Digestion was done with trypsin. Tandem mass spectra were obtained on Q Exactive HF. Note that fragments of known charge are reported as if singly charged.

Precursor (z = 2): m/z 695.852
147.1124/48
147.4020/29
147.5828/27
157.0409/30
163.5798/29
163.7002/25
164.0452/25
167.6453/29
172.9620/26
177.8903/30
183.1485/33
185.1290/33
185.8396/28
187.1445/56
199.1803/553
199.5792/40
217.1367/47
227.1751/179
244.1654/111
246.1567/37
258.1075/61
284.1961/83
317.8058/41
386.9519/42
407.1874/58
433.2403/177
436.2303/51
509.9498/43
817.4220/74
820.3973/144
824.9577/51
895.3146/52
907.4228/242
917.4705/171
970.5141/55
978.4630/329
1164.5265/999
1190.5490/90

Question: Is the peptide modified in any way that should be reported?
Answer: Negative.

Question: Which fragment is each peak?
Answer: 147.1124 y1 | 199.1803 a2 | 227.1751 b2 | 258.1075 int GEA | 284.1961 b3 | 433.2403 y4 | 820.3973 y7 | 907.4228 y8 | 978.4630 y9 | 1164.5265 y11

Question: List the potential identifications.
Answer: LLGEASSNWSQAK (prob. 0.99)

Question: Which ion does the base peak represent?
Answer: Assignment for m/z 1164.5265: y11, i.e. the last 11 residues (GEASSNWSQAK), charge 1+.

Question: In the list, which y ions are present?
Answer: y1, y4, y7, y8, y9 and y11.